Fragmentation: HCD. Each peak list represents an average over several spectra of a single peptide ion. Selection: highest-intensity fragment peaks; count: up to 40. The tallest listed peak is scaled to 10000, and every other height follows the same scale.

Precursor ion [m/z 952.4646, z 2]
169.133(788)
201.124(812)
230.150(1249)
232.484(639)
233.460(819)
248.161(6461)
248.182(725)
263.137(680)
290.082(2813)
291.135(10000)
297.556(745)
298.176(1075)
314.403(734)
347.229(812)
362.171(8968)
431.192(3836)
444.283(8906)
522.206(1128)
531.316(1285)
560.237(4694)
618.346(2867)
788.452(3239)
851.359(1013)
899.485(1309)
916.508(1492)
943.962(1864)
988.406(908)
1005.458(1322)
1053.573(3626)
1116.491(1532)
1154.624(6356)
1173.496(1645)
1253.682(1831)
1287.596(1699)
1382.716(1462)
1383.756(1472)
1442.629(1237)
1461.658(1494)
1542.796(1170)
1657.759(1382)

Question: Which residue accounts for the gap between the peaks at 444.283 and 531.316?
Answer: The residue mass of serine (S) is 87.032, which matches the gap of 87.033.

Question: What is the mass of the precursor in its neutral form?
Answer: From (m/z − 1.00728) × 2 we get 1902.915 Da.

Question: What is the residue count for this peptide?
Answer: Peptide length = 17 residues.

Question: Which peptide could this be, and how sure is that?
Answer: V[+27.9949]YAC[+57.0215]EVTHQGLSSPVTK
Confidence: near certain, 99%

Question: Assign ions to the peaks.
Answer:
ion	m/z
internal VT	201.124
y2-H2O	230.150
y2	248.161
a2	263.137
internal C[+57.0215]E	290.082
b2	291.135
internal PVT	298.176
y3	347.229
b3	362.171
y4	444.283
b4	522.206
y5	531.316
y6	618.346
y8	788.452
b7	851.359
y9-NH3	899.485
y9	916.508
parent-NH3^2	943.962
b8	988.406
y10	1053.573
b9	1116.491
y11	1154.624
b10	1173.496
y12	1253.682
y13	1382.716
b13-H2O	1442.629

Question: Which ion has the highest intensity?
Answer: mz=291.135; ion=b2; description=the first 2 residues (VY), charge 1+

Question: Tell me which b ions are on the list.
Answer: b2, b3, b4, b7, b8, b9 and b10.

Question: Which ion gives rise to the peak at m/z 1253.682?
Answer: The peak at m/z 1253.682 belongs to y12, i.e. the last 12 residues (VTHQGLSSPVTK), charge 1+.

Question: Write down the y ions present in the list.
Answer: y2, y3, y4, y5, y6, y8, y9, y10, y11, y12 and y13.